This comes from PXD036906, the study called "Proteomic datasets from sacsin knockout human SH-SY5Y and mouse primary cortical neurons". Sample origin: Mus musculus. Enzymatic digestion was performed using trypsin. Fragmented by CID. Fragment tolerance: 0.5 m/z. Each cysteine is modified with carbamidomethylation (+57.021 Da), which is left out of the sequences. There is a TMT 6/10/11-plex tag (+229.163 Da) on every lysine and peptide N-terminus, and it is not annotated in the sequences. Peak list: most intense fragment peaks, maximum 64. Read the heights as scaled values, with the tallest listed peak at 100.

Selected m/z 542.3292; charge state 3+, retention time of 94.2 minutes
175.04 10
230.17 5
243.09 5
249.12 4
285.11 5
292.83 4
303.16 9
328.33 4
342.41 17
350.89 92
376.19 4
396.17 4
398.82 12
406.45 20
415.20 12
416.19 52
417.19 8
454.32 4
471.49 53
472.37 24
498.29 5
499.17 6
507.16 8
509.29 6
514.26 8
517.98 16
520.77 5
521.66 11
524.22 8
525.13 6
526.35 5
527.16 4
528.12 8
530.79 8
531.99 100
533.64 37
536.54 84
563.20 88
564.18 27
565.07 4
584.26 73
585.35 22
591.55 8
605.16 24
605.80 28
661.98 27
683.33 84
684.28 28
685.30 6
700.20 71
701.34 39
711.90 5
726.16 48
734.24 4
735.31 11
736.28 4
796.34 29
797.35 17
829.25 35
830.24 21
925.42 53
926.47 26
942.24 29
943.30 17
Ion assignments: 175.04 -> y1 | 303.16 -> y2 | 416.19 -> y3 | 563.20 -> y4 | 700.20 -> y5 | 350.89 -> y5 2+ | 829.25 -> y6 | 415.20 -> y6 2+ | 942.24 -> y7 | 471.49 -> y7 2+ | 521.66 -> y8 2+ | 584.26 -> b3 | 683.33 -> b4 | 796.34 -> b5 | 398.82 -> b5 2+ | 925.42 -> b6 | 531.99 -> b7 2+ | 605.80 -> b8 2+ | 661.98 -> b9 2+ | 726.16 -> b10 2+ | 285.11 -> y2-H2O | 536.54 -> prec-H2O 3+ | 417.19 -> y3 M+1 | 564.18 -> y4 M+1 | 585.35 -> b3 M+1 | 684.28 -> b4 M+1 | 701.34 -> y5 M+1 | 797.35 -> b5 M+1 | 830.24 -> y6 M+1 | 926.47 -> b6 M+1 | 943.30 -> y7 M+1
Putative peptide: LQLVLEHFLQR, 99%
PTMs: only the fixed ones; Calculated mass: 1623.9664 Da; Explained intensity: 81%; Protein: RUS family member 1 (Rusf1, Q91W34); Organism: Mus musculus; Residues whose order the peaks leave open: L1-L3